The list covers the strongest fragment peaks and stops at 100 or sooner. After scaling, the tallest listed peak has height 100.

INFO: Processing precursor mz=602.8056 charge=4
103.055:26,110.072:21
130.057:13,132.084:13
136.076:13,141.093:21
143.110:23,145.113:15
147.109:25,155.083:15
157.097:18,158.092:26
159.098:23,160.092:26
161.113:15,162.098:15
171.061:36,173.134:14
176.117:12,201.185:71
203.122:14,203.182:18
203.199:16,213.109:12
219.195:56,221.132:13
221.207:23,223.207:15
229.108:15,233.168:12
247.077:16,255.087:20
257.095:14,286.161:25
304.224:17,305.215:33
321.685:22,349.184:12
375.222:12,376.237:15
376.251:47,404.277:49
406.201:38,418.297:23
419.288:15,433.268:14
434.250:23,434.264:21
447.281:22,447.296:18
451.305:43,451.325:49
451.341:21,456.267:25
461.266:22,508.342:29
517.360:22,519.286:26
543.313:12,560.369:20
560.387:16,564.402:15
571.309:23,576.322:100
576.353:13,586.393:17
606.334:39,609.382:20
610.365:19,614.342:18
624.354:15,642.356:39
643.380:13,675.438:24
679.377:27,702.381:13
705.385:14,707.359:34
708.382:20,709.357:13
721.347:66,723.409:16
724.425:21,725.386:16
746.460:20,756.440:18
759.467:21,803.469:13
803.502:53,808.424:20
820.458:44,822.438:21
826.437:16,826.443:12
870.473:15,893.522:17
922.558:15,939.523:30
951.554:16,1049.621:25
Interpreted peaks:
mz,ion
349.184,y3+
406.201,y4+
519.286,y5+
721.347,y7+
434.250,b1+
571.309,b2+
286.161,b2++
642.356,b3+
321.685,b3++
826.437,b5+
939.523,b6+
158.092,y1-NH3+
808.424,b5-H2O+
461.266,b6-H2O++
543.313,a2+
110.072,imm. H
305.215,whole tag
Best hit: (itraq8)-EHAPSIIFMDEIDSIGSSR (prob. 99%)
Formula: C97[13C]7H166N27[15N]O35S
Matched intensity: 20%
Cleavages seen: 9 of 18
Taxon: Mus musculus
Observed mass: 2407.193 Da

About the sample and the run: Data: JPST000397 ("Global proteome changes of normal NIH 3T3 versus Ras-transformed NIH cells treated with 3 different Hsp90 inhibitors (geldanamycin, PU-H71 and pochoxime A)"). The specimen is from Mus musculus. Experimental condition: material: cultured fibroblast cells; time: 24 h treatment; medium: DMEM with 10% fetal bovine serum; mixed in run: normal NIH-3T3 and Ras-transformed NIH-3T3 cells treated with vehicle (DMSO), geldanamycin, PU-H71 or pochoxime A. Cleaved with trypsin. Source instrument: TripleTOF 5600.